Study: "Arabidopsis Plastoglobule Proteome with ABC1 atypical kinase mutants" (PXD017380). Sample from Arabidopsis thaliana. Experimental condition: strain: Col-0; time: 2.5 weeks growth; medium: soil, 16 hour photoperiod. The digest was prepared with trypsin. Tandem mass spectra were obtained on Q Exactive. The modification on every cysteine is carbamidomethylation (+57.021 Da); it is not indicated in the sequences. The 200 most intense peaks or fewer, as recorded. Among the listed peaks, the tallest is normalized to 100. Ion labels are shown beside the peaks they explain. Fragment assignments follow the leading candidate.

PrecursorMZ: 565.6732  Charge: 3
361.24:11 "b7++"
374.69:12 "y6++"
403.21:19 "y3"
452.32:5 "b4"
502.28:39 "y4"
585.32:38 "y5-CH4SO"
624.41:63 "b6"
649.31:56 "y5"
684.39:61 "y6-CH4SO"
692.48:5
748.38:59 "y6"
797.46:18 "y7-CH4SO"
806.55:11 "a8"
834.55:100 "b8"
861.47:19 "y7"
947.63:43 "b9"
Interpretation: KPLITAPLIVM[Oxidation]VNNR - confident, 99%
PTMs: oxidation on M11; Calculated mass: 1693.9913 Da; Share of listed intensity explained: 99%; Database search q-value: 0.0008; Measured neutral mass: 1693.998 Da